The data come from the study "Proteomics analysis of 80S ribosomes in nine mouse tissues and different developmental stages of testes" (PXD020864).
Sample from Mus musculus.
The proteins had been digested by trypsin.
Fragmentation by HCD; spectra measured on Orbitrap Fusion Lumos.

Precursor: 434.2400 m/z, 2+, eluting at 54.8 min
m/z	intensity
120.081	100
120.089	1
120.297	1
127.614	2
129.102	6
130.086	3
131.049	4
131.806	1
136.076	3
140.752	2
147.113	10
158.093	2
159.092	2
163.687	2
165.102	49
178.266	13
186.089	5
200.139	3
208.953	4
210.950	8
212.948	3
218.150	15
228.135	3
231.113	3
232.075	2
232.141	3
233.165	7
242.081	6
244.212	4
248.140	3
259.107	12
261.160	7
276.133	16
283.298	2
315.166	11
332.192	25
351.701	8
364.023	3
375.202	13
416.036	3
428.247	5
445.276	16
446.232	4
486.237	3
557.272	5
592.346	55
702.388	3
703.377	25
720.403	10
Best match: FQFLNAK
Confidence: 0.99
Molecular formula: C42H62N10O10
Monoisotopic mass: 866.4650 Da
Precursor mass error: +0.5 ppm
Share of listed intensity explained: 71%
Protein's organism: Mus musculus
Observed mass: 866.465 Da
Termini: one end was not made by the enzyme
Peak assignments: 147.113: y1 | 218.150: y2 | 332.192: y3 | 445.276: y4 | 592.346: y5 | 720.403: y6 | 276.133: b2 | 129.102: y1-H2O | 130.086: y1-NH3 | 200.139: y2-H2O | 315.166: y3-NH3 | 428.247: y4-NH3 | 703.377: y6-NH3 | 259.107: b2-NH3 | 248.140: a2 | 158.093: internal NA-CO | 186.089: internal NA | 228.135: internal LN | 233.165: internal FL-CO | 261.160: internal FL | 375.202: internal FLN | 120.081: imm. F